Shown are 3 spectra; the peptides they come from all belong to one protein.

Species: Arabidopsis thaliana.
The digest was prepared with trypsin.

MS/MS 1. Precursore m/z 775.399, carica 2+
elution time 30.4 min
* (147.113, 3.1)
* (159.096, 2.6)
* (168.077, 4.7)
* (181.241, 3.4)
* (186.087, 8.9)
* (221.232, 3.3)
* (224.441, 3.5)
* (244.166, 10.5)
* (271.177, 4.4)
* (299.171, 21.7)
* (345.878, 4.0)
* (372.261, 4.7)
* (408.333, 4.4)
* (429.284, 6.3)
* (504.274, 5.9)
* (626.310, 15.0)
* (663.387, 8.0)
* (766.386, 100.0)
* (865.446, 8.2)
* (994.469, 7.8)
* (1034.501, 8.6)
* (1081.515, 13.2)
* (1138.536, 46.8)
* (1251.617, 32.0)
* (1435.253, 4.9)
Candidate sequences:
- QGLLGSESDFSGPKK | 0.99
Ions assigned:
| m/z | ion |
|---|---|
| 147.11 | y1 |
| 168.08 | b2-H2O |
| 186.09 | b2 |
| 271.18 | a3 |
| 299.17 | b3 |
| 372.26 | y3 |
| 429.28 | y4 |
| 626.31 | y12^2+ |
| 663.39 | y6 |
| 766.39 | precursor-H2O^2+ |
| 865.45 | y8 |
| 994.47 | y9 |
| 1081.52 | y10 |
| 1138.54 | y11 |
| 1251.62 | y12 |

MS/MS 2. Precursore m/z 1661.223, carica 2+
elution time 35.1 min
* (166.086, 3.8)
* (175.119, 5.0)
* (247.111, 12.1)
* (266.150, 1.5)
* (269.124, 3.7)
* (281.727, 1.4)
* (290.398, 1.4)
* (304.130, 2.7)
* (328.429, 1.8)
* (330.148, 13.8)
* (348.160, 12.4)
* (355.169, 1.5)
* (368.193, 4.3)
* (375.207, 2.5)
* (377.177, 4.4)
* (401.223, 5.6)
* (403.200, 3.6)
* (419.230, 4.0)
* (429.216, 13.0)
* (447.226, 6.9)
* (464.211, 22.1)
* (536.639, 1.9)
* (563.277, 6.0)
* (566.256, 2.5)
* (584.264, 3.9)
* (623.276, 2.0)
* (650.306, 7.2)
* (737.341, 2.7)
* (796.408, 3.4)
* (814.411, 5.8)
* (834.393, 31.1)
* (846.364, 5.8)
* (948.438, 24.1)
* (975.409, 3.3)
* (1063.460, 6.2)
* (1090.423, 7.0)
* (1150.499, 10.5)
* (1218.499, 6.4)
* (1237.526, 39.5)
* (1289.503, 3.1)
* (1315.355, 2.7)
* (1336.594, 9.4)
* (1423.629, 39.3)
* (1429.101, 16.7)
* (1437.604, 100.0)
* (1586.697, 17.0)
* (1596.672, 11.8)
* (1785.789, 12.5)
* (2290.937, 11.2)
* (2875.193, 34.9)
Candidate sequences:
- VM(+15.99)TVPGNVSEFDEDQAYSVSSDNPSSVSSDR | 0.99
Ions assigned:
| m/z | ion |
|---|---|
| 175.12 | y1 |
| 247.11 | b2 |
| 269.12 | int PGN |
| 330.15 | b3-H2O |
| 348.16 | b3 |
| 368.19 | int VPGN |
| 377.18 | y3 |
| 419.23 | a4 |
| 429.22 | b4-H2O |
| 447.23 | b4 |
| 464.21 | y4 |
| 563.28 | y5 |
| 584.26 | int PGNVSE |
| 650.31 | y6 |
| 737.34 | y7 |
| 796.41 | b8-H2O |
| 814.41 | b8 |
| 834.39 | y8 |
| 948.44 | y9 |
| 1063.46 | y10 |
| 1150.50 | y11 |
| 1237.53 | y12 |
| 1336.59 | y13 |
| 1423.63 | y14 |
| 1429.10 | y27-H2O^2+ |
| 1586.70 | y15 |
| 1785.79 | y17 |
| 2875.19 | y27 |

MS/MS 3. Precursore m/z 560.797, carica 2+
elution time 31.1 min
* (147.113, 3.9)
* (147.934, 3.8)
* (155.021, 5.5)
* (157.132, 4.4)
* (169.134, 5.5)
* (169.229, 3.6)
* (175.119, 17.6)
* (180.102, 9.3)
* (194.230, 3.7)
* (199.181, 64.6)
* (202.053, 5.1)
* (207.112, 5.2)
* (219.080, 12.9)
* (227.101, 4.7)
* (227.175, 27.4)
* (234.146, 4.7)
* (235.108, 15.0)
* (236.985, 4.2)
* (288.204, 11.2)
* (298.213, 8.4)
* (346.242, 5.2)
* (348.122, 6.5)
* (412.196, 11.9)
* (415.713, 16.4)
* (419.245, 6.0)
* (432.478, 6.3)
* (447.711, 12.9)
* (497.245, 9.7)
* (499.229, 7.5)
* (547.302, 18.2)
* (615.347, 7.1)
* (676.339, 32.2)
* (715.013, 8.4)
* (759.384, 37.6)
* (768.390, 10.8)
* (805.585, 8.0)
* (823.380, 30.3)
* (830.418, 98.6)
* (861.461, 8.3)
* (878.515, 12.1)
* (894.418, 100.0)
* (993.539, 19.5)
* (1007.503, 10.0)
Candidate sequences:
- LLAM(+15.99)EQMLR | 0.99
Ions assigned:
| m/z | ion |
|---|---|
| 175.12 | y1 |
| 199.18 | a2 |
| 219.08 | int AM(+15.99) |
| 227.18 | b2 |
| 288.20 | y2 |
| 298.21 | b3 |
| 348.12 | int AM(+15.99)E |
| 412.20 | y6^2+ |
| 415.71 | y7-CH4SO^2+ |
| 419.25 | y3 |
| 447.71 | y7^2+ |
| 547.30 | y4 |
| 676.34 | y5 |
| 759.38 | y6-CH4SO |
| 823.38 | y6 |
| 830.42 | y7-CH4SO |
| 894.42 | y7 |
| 1007.50 | y8 |

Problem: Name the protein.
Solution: Probable alpha,alpha-trehalose-phosphate synthase [UDP-forming] 7 (TPS7, Q9LMI0).

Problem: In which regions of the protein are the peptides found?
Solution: VMTVPGNVSEFDEDQAYSVSSDNPSSVSSDR (30-60), LLAMEQMLR (351-359), QGLLGSESDFSGPKK (453-467).

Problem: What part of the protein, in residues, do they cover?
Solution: 55/851 residues (6%).